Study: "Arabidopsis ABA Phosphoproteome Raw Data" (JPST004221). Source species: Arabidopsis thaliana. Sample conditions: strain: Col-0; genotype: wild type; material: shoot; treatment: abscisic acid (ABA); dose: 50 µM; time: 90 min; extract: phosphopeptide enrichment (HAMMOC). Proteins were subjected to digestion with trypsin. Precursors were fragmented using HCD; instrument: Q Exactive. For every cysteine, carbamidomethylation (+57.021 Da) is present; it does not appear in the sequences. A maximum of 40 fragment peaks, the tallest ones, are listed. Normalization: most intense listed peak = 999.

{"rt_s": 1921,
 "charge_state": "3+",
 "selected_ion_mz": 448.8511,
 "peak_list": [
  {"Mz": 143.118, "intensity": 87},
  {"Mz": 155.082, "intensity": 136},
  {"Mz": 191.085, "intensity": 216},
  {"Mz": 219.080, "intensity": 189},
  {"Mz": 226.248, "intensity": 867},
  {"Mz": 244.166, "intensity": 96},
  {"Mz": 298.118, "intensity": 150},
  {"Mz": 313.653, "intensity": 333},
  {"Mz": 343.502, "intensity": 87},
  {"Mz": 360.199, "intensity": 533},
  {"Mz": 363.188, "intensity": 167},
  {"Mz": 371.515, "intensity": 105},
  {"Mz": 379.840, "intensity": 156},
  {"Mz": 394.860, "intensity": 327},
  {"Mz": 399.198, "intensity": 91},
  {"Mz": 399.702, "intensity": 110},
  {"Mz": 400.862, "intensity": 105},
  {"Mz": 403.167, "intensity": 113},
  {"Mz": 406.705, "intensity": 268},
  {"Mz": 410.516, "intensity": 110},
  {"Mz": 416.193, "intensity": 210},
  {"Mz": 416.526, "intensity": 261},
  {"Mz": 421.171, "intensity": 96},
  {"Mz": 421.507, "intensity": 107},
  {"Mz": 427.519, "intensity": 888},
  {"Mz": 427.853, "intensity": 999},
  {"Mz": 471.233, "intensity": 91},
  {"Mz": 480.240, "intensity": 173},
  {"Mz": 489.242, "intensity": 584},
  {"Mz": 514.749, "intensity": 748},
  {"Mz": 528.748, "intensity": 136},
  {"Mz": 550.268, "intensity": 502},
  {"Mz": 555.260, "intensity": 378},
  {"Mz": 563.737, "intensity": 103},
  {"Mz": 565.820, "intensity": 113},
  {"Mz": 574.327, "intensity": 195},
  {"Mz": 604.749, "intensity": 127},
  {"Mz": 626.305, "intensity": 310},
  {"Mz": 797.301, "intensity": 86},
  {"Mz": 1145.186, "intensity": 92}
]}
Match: M[Oxidation]AS[Phospho]FSVHEGAGR, 0.99
Elemental formula: C52H82N17O21PS | Explained intensity: 64% | Observed mass: 1343.531 Da | Residues whose order the peaks leave open: M1-A2, G9-R12
Annotation:
- 427.85: p-CH4SO+++ 13C
- 427.52: p-CH4SO+++
- 514.75: y10-H3PO4++
- 489.24: y5
- 360.20: y4
- 550.27: y11-H3PO4++
- 313.65: y6++
- 626.31: y6
- 406.71: y8++
- 416.53: p-H3PO4+++ 13C
- 191.09: a2
- 416.19: p-H3PO4+++
- 219.08: b2
- 480.24: y9++
- 363.19: y7++
- 155.08: b2-CH4SO
- 563.74: y10++
- 471.23: y5-H2O